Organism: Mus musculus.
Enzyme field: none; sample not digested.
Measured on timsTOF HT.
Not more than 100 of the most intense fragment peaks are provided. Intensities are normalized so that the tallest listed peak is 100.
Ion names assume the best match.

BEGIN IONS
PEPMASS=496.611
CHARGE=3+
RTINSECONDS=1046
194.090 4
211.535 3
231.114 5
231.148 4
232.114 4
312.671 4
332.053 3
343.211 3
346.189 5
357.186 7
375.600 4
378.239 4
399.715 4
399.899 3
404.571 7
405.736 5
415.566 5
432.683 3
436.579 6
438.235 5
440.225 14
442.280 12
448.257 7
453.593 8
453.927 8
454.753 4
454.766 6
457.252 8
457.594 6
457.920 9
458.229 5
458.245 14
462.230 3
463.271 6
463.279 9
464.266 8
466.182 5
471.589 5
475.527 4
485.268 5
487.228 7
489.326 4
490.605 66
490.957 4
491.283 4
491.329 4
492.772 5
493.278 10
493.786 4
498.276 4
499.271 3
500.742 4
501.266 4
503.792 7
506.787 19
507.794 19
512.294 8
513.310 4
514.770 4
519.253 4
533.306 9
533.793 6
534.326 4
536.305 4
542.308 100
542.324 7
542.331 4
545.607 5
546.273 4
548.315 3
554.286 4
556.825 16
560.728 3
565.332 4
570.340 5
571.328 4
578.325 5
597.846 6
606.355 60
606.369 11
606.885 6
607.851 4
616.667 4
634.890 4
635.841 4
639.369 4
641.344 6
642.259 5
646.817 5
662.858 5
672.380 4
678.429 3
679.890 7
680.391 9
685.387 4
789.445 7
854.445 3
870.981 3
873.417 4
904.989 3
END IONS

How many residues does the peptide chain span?
Residues: 13.

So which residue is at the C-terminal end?
Valine, symbol V.

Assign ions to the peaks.
442.280 y4
672.380 y6 +MV
463.271 y8^2+ +PR
506.787 y9^2+ +S
542.308 y10^2+ +A
606.355 y11^2+ +K
404.571 y11^3+
679.890 y12^2+ +F
453.593 y12^3+
454.766 y8-NH3^2+
498.276 y9-NH3^2+
533.306 y10-H2O^2+
533.793 y10-NH3^2+
597.846 y11-NH3^2+
458.245 b4-H2O
399.715 b7-H2O^2+
514.770 b9-H2O^2+
641.344 b11-H2O^2+
490.605 parent-H2O^3+
231.114 int MV
453.927 y12^3+ isotope
680.391 y12^2+ isotope

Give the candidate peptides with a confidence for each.
EFKASPRMVPRAV
Estimated confidence: almost certain, 99%
Other contenders: none found